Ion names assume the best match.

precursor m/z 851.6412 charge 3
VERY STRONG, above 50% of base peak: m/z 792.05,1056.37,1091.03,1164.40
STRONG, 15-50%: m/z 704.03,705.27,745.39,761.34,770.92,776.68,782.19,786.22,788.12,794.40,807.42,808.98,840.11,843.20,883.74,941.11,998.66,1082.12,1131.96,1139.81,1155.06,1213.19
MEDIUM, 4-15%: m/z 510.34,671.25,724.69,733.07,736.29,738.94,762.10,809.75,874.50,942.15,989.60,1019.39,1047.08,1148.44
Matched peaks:
510.34: y8^2
671.25: y5
704.03: y11^2
761.34: y12^2
788.12: b6
874.50: y14-H2O^2
883.74: y14^2
941.11: y15^2
989.60: y16-H2O^2
998.66: y16^2
1019.39: y8
1047.08: y17-H2O^2
1056.37: y17^2
1139.81: y18^2 or b18^2
1148.44: y9
1155.06: b19-H3PO4^2
1213.19: y19^2
Peptide candidates:
1. KM[Oxidation]S[Phospho]DDDEDDEEEYGKEEHEK	0.99
Modified residues: oxidation on M2 and phosphorylation on S3; Formula: C98H146N25O51PS; Monoisotopic mass: 2551.9058 Da; Mass error: -1.6 ppm; Precursor neutral mass: 2551.902 Da; Order not fixed by the main ion series: M2-S3, E7-D8, Y13-K15, E16-K20

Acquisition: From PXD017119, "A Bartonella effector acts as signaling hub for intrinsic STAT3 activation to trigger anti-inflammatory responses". This sample is of Mus musculus origin. The sample: strain: JAWS II; extract: TiO2 phosphopeptide enrichment. For these measurements the instrument was LTQ Orbitrap Elite. The fragment scans are low resolution (about ±0.5 m/z).